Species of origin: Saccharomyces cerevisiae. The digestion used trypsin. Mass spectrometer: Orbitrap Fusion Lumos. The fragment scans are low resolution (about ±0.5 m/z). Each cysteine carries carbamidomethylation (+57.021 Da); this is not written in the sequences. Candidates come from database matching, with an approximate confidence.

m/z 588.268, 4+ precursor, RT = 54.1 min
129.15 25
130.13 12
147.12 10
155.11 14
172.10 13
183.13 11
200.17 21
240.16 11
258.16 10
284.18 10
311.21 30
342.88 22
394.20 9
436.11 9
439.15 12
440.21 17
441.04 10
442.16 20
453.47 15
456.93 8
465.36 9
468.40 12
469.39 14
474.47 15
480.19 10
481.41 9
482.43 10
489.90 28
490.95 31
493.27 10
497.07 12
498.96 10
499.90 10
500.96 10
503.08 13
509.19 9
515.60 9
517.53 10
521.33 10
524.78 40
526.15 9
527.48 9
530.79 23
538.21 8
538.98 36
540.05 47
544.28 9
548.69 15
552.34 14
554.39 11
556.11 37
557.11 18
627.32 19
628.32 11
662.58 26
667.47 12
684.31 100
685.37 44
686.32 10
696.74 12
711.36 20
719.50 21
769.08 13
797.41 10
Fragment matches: 684.31 -> y7, 685.37 -> y7 isotope, 556.11 -> y5, 200.17 -> b2, 442.16 -> y4, 627.32 -> y6, 557.11 -> y5 isotope, 172.10 -> a2, 439.15 -> b4-H2O, 628.32 -> y6 isotope, 147.12 -> y1, 284.18 -> y2, 797.41 -> y8
Putative IDs:
  QAQELEKNES[Phospho]SDNIGANTGHK, likely
  QAQELEKNESS[Phospho]DNIGANTGHK, unlikely